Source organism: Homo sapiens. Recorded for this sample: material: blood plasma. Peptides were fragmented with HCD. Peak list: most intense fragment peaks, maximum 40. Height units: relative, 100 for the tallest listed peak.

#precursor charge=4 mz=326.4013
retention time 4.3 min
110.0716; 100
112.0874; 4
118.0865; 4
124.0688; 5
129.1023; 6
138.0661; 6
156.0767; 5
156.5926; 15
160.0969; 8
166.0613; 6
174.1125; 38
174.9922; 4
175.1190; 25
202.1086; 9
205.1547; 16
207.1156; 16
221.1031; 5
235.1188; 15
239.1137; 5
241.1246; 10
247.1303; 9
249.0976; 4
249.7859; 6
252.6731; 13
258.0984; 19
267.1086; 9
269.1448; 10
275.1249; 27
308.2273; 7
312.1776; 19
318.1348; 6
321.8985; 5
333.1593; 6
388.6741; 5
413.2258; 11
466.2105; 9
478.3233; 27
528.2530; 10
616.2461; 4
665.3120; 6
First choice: HHPHEHDTHR, probability 99%
Mods: none
Molecular formula: C54H75N23O16
Precursor error: -0.1 ppm
Cleavages seen: 7 of 9
Protein: Histidine-rich glycoprotein (HRG, P04196)
Location: 369-378
Species: Homo sapiens
Observed mass: 1301.576 Da
Identified fragments:
110.0716; 100 = imm. H
112.0874; 4 = imm. R-NH3
118.0865; 4 = none
124.0688; 5 = none
129.1023; 6 = none
138.0661; 6 = b_2^2
156.0767; 5 = none
156.5926; 15 = y_2^2
160.0969; 8 = none
166.0613; 6 = none
174.1125; 38 = none
174.9922; 4 = none
175.1190; 25 = y_1
202.1086; 9 = none
205.1547; 16 = none
207.1156; 16 = y_3^2
221.1031; 5 = int TH-H2O
235.1188; 15 = int HP
239.1137; 5 = int TH
241.1246; 10 = none
247.1303; 9 = a_2
249.0976; 4 = int HE-H2O
249.7859; 6 = none
252.6731; 13 = none
258.0984; 19 = none
267.1086; 9 = int HE
269.1448; 10 = none
275.1249; 27 = b_2
308.2273; 7 = none
312.1776; 19 = y_2
318.1348; 6 = none
321.8985; 5 = parent-H2O^4
333.1593; 6 = y_5^2
388.6741; 5 = y_6-H2O^2
413.2258; 11 = y_3
466.2105; 9 = y_7^2
478.3233; 27 = none
528.2530; 10 = y_4
616.2461; 4 = int PHEHD
665.3120; 6 = y_5